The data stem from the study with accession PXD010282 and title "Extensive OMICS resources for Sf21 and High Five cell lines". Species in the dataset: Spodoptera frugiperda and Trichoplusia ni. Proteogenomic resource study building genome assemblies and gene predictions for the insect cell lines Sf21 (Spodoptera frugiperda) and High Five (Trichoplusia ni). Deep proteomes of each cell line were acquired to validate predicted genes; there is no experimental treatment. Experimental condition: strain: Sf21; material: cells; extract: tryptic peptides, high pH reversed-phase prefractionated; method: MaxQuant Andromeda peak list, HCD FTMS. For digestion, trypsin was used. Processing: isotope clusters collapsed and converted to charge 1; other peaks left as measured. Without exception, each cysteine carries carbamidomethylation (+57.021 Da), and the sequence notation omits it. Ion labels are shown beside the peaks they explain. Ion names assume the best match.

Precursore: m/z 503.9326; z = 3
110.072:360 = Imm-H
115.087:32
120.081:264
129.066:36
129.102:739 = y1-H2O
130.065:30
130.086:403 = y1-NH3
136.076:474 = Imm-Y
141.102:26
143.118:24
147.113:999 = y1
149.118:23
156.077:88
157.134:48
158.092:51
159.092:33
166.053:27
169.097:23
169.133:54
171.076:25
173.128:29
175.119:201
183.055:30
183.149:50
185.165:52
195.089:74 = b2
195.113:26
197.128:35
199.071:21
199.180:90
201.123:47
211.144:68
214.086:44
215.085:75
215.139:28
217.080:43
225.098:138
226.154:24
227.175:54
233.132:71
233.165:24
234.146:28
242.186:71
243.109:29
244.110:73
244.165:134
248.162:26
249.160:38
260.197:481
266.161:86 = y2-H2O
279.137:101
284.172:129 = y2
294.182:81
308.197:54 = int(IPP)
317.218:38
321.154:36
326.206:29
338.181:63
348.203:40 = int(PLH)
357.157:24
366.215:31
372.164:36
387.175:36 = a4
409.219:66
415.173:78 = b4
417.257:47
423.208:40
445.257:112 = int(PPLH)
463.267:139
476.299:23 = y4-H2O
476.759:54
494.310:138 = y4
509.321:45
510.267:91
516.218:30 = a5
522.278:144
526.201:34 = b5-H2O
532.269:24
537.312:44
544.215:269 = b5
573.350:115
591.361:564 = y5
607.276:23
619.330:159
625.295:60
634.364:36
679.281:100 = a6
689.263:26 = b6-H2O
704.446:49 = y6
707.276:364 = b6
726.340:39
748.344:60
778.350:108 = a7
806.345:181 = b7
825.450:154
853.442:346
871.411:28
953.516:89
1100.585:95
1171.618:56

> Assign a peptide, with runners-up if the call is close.
HGGYEYVIPPLHK
Match confidence: 99%

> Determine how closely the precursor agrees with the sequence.
Referenced to the computed m/z of 503.9331, the error is -1.1 ppm.